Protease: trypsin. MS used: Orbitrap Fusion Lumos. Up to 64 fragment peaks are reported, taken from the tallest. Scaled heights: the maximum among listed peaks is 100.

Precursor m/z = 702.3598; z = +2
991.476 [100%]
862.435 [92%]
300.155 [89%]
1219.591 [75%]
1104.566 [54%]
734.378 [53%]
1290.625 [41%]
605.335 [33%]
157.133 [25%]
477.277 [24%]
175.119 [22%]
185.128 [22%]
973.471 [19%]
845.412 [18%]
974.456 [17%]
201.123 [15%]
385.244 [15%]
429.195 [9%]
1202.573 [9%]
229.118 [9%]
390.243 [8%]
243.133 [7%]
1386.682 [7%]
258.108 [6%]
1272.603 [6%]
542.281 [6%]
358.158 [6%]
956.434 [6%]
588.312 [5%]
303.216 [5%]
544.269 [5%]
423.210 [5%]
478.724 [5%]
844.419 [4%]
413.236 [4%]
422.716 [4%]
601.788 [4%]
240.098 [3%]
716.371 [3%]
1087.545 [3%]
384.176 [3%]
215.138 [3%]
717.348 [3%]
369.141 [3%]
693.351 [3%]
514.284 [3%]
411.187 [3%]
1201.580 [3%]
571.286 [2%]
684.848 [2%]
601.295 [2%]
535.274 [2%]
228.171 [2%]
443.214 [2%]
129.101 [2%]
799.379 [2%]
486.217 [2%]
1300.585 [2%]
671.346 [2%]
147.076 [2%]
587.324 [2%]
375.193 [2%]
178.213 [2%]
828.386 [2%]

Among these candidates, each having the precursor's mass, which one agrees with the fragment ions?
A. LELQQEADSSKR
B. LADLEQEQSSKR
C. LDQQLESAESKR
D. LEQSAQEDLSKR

Choose B, LADLEQEQSSKR.

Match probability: 99%
Matched peaks:
a2	157.13
y1	175.12
b2	185.13
internal DL-CO	201.12
internal LE-CO	215.14
internal DL	229.12
internal EQ-H2O	240.10
internal LE	243.13
internal EQ	258.11
b3	300.16
y2	303.22
internal DLE	358.16
a4	385.24
y3	390.24
b4	413.24
y7-H2O^2	422.72
y7-NH3^2	423.21
internal ADLE	429.20
y4	477.28
internal DLEQ	486.22
a5	514.28
b5	542.28
y9-NH3^2	544.27
y5-H2O	587.32
y5-NH3	588.31
y10-H2O^2	601.30
y10-NH3^2	601.79
y5	605.34
parent-H2O^2	693.35
y6-H2O	716.37
y6-NH3	717.35
y6	734.38
b7	799.38
y7-H2O	844.42
y7-NH3	845.41
y7	862.44
y8-H2O	973.47
y8-NH3	974.46
y8	991.48
y9-NH3	1087.55
y9	1104.57
y10-H2O	1201.58
y10-NH3	1202.57
y10	1219.59
y11	1290.63